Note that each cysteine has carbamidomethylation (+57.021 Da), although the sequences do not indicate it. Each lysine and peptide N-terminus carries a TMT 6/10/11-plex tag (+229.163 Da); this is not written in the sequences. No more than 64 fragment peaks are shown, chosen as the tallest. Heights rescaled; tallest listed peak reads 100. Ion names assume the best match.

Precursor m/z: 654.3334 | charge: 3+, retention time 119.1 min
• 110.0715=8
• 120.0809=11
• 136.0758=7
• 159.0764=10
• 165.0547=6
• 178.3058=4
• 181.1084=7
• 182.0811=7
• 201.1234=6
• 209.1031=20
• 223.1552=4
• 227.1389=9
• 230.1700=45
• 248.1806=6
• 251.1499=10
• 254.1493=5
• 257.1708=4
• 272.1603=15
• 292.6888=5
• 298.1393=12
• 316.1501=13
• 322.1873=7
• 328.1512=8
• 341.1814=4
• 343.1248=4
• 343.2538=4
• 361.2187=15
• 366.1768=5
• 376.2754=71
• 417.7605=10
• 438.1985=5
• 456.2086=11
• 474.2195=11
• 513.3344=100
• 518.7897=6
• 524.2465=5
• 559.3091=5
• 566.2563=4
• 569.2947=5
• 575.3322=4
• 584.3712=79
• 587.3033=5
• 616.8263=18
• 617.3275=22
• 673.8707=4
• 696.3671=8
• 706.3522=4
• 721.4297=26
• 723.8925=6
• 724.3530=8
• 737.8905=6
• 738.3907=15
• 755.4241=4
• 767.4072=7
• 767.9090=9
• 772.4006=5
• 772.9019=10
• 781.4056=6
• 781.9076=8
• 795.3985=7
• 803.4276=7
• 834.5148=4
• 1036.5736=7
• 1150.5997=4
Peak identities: immonium F 120.0809; immonium Y 136.0758; y1+ 182.0811; intact tag 230.1700; b8++ 559.3091; b9++ 616.8263; b9++ isotope 617.3275; b11++ 737.8905; b5-NH3+ 755.4241; b12-H2O++ 772.4006; b12++ 781.4056; b12++ isotope 781.9076
Best candidate: ASLDRPFTDLESAFY
Confidence: 75%
Competing matches: none of these - 25%

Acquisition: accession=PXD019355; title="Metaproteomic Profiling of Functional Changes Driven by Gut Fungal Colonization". The sample originates from Mus musculus. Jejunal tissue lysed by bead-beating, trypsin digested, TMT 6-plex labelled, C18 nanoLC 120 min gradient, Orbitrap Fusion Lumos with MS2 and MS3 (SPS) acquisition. Recorded for this sample: material: jejunal tissue. Proteins were digested with trypsin. Measured on Orbitrap Fusion Lumos (HCD).